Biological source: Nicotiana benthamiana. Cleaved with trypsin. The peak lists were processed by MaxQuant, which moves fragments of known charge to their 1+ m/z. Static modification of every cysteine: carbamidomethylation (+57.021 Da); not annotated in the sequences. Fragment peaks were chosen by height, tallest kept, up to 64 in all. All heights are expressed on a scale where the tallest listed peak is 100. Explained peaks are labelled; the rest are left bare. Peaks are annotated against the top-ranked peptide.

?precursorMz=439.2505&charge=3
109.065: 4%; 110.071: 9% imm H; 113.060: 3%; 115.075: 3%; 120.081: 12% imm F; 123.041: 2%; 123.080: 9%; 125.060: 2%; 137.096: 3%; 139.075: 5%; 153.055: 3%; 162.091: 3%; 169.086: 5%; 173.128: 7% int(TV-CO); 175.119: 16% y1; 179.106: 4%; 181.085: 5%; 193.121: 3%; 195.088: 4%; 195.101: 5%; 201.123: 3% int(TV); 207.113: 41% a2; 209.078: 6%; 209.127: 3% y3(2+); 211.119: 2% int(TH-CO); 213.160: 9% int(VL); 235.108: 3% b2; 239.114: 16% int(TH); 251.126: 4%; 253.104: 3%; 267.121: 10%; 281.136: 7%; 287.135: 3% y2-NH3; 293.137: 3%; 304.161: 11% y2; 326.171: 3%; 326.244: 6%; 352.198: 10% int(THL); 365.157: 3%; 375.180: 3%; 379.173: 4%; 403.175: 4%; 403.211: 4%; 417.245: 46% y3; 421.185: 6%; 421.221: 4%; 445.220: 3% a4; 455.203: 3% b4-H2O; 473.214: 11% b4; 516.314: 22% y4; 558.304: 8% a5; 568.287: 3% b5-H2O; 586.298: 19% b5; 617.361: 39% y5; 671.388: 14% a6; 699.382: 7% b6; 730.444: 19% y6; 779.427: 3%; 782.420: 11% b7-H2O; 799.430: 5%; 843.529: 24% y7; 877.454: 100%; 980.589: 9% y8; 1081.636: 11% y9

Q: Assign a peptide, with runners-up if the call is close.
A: SFTHLITVLER
Posterior probability: 99%

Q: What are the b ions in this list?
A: b2, b4, b5 and b6.

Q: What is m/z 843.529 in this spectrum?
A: The signal at m/z 843.529 is annotated y7: the last 7 residues (LITVLER), charge 1+.

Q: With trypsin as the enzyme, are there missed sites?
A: There are none.

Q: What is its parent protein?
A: Nuclear cap-binding protein subunit 1 (LOC104220669, A0A1U7VU43, Nicotiana sylvestris), residues 549 to 559 (shared; other genes: 2).